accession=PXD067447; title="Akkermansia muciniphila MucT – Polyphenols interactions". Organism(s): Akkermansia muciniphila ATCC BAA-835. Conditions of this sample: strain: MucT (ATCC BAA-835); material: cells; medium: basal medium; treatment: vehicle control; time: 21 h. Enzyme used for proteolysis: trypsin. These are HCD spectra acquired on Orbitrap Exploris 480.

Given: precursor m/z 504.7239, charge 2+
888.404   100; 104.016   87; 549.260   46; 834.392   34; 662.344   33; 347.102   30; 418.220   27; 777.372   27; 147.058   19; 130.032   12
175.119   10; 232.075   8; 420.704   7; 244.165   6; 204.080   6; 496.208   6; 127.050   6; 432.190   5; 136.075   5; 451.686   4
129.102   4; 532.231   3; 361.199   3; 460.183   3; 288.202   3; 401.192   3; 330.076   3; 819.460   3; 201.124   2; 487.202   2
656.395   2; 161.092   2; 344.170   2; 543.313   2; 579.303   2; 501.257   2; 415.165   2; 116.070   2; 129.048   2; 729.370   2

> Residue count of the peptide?
Residue count: 8.

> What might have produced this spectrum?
{"C[Propionamide]GDIMGWR": 0.90}

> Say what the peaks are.
a1 147.058, y1 175.119, a2 204.080, b2 232.075, y2-NH3 344.170, b3 347.102, y2 361.199, y3-NH3 401.192, y3 418.220, a4 432.190, b4 460.183, p-NH3++ 496.208, y4-NH3 532.231, y4 549.260, y5 662.344, y6 777.372, y7 834.392

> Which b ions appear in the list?
b2, b3 and b4.

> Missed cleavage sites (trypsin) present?
It has none.